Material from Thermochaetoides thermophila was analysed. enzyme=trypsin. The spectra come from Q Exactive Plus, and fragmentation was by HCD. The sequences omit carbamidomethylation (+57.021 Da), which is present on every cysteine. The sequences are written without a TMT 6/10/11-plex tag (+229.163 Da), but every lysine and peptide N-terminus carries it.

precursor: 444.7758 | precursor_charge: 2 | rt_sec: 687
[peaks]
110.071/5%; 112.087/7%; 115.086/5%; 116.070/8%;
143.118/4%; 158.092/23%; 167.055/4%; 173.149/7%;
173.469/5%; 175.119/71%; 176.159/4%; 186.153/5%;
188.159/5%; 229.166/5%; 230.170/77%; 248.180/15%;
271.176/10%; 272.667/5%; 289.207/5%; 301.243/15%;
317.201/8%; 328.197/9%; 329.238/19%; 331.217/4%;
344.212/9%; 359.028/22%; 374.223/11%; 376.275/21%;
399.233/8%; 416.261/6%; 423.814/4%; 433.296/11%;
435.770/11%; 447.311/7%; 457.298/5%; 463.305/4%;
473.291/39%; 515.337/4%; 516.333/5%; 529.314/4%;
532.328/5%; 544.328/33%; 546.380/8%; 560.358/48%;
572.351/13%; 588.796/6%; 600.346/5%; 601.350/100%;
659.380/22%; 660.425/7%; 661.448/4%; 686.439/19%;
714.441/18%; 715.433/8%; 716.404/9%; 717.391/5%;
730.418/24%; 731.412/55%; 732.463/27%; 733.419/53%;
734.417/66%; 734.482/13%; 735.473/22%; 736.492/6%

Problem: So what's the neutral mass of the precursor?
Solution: Using (m/z − 1.00728) × 2, the mass is 887.537 Da.

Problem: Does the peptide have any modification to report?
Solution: No, nothing to report.

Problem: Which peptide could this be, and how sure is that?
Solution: SGVAGLR (confidence 99%)

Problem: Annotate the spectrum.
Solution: 112.087 [R-NH3 immonium], 158.092 [y1-NH3], 175.119 [y1], 230.170 [tag ion], 271.176 [y2-NH3], 289.207 [a1], 317.201 [b1], 328.197 [y3-NH3], 374.223 [b2], 399.233 [y4-NH3], 416.261 [y4], 435.770 [prec-H2O^2+], 473.291 [b3], 516.333 [a4], 544.328 [b4], 572.351 [y6], 601.350 [b5], 686.439 [a6], 714.441 [b6]

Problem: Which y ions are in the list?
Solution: y1, y4 and y6.

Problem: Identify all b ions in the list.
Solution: b1, b2, b3, b4, b5 and b6.

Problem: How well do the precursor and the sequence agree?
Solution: Against the calculated m/z of 444.7769, the error is -2.4 ppm.